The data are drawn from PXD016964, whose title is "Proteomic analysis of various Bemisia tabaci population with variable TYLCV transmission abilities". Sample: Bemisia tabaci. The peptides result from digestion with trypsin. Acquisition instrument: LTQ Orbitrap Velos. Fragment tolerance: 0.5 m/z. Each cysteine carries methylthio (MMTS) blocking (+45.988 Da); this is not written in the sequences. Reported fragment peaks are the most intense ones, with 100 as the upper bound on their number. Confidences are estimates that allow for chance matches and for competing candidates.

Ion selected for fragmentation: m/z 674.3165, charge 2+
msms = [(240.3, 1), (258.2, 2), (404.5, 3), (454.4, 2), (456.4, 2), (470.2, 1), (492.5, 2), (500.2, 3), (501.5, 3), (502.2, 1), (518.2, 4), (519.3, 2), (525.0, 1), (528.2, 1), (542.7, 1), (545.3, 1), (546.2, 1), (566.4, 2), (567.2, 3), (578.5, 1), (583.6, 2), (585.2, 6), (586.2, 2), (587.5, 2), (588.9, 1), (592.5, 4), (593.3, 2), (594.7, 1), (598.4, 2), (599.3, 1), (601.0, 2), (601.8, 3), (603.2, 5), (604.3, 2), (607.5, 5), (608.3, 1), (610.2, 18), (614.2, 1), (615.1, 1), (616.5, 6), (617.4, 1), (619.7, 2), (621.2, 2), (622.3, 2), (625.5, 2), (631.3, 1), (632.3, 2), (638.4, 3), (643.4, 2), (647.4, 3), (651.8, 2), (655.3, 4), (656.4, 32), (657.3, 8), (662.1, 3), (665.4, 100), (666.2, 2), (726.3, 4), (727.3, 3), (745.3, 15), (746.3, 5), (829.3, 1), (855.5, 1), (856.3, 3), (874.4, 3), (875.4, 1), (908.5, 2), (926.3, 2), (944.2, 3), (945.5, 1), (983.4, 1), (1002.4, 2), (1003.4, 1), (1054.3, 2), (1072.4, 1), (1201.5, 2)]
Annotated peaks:
745.3,y6
874.4,y7 +E
566.4,y9 2+ +EK
610.2,y10 2+ +S
603.2,b5
944.2,b8 +PED
856.3,y7-H2O
585.2,b5-H2O
926.3,b8-H2O
665.4,precursor-H2O 2+
604.3,b5 M+1
746.3,y6 M+1
875.4,y7 M+1
Ranked matches:
  ESEKEPEDKEK [firm]
Modifications: none
Monoisotopic mass: 1346.6202 Da
Error: -1.3 ppm
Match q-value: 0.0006
Protein match: Failed axon connections (BEMITA_LOCUS5157, A0A9P0A5B6)
Location: 293-303
Protein's organism: Bemisia tabaci
Observed mass: 1346.618 Da
Order not fixed by the main ion series: E3-K4, P6-D8, K9-K11